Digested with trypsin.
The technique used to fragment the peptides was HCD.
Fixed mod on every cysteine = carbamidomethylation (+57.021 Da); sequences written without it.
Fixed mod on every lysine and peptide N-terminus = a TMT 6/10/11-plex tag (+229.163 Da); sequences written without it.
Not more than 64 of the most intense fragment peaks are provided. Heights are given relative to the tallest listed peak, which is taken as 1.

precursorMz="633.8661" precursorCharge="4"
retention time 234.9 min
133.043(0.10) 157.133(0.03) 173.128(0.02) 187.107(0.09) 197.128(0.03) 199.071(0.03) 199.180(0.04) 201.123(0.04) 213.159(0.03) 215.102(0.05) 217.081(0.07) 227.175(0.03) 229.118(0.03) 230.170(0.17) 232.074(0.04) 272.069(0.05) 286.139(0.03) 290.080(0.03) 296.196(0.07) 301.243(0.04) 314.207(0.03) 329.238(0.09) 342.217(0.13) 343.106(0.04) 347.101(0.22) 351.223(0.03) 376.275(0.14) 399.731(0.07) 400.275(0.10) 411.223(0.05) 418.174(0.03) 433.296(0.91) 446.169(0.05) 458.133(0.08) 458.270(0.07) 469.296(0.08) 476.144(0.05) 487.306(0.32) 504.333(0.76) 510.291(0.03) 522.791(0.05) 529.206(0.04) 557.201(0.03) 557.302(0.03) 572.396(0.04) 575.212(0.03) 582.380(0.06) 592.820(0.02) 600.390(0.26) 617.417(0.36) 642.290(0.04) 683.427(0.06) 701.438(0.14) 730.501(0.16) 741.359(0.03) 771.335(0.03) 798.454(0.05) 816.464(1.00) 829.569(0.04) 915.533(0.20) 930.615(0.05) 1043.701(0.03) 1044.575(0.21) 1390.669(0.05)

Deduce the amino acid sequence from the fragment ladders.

From precursor m/z 633.8661 and charge 4+, the neutral mass comes to 2531.435 Da.

Here is the y series, read from the C-terminus and starting from water plus a proton (19.018):
y1 376.275: +357.257 = K(+229.16)
y2 433.296: +57.021 = G
y3 504.333: +71.037 = A
y4 617.417: +113.084 = L/I
y5 730.501: +113.084 = L/I
y6 829.569: +99.068 = V
y7 930.615: +101.046 = T
y8 1043.701: +113.086 = L/I
Going from the last y ion to the whole peptide (MH+): 1488.74 = an open gap

The b series goes from the N-terminus, and its starting value is a proton (1.007):
b1 329.238: +328.231 = V with the terminal +229.16
b2 400.275: +71.037 = A
b3 487.306: +87.031 = S
b4 600.390: +113.084 = L/I
b5 701.438: +101.048 = T
b6 816.464: +115.026 = D
b7 915.533: +99.069 = V
b8 1044.575: +129.042 = E
b ion 1390.669: +346.094 = a gap that may be C(+57.02) + W (this step gives no order)

b 1390.669 plus y 1043.701 differs from the neutral mass plus two protons by 99.08 = V

Putting the steps together: VASLTDVE[gap 346.094]VLTVLLAGK. This is not a full sequence. Read L as L or I.

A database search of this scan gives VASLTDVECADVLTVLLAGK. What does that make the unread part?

- C(cam)AD: calculated 346.095, observed 346.094
Total: 2531.429 Da calculated, 2531.435 Da from the precursor.

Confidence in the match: 99%
Fragment matches: 816.46 b6 | 433.30 y2 | 504.33 y3 | 617.42 y4 | 487.31 b3 | 600.39 b4 | 347.10 internal CAD | 1044.58 b8 | 915.53 b7 | 230.17 intact tag | 730.50 y5 | 701.44 b5 | 376.28 y1 | 400.28 b2 | 133.04 immonium C(cam) | 187.11 internal DV-CO | 329.24 b1 | 469.30 b3-H2O | 296.20 internal VLT-H2O | 217.08 internal TD | 683.43 b5-H2O | 582.38 b4-H2O | 476.14 internal ECAD | 798.45 b6-H2O | 215.10 internal DV | 930.62 y7 | 1390.67 b11 | 446.17 internal CADV | 272.07 internal EC-H2O | 201.12 internal SL | 829.57 y6 | 232.07 internal CA | 572.40 a4 | 199.18 internal LL-CO | 301.24 a1 | 229.12 internal VE | 314.21 internal VLT | 199.07 internal TD-H2O | 1043.70 y8 | 213.16 internal VL | 286.14 internal ADV | 227.18 internal LL | 290.08 internal EC | 173.13 internal SL-CO